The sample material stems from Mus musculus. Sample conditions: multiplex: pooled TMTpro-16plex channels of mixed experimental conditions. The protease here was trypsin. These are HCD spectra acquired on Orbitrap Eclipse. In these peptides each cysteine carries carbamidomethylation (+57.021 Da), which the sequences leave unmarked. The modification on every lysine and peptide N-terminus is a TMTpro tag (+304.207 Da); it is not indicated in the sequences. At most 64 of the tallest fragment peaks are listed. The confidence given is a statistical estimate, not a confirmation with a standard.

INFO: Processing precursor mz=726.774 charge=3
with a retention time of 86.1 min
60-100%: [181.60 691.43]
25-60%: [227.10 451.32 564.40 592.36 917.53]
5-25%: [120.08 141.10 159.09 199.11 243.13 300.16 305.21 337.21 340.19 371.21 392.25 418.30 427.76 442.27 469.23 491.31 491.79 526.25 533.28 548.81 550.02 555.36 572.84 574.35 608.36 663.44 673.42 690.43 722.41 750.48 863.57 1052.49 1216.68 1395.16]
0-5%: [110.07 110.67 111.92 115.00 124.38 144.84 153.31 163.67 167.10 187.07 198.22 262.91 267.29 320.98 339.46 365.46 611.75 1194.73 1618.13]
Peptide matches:
1) SVTVPEIEGVLWLK (99%)
Modified residues: only the fixed ones; Formula: C90[13C]14H170N18[15N]4O27; Calculated monoisotopic mass: 2177.2957 Da; Matched intensity: 63%; Backbone bonds with an ion: 10 of 13; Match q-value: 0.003; From protein: Ras association (RalGDS/AF-6) and pleckstrin homology domains 1 (Raph1, F2Z3U3); Residues: 394-407; Protein's organism: Mus musculus; Cleavage: one end was not made by the enzyme
Annotation:
ion	m/z
imm(W)	159.09
internal EG	187.07
internal PE-CO	199.11
internal PE	227.10
internal EI	243.13
internal IEG	300.16
tag ion	305.21
internal PEI	340.19
b1	392.25
y1	451.32
internal PEIE	469.23
b2	491.31
internal PEIEG	526.25
y2	564.40
b3-H2O	574.35
b3	592.36
a4	663.44
b4-H2O	673.42
b4	691.43
y3	750.48
y4	863.57
b6	917.53
b9	1216.68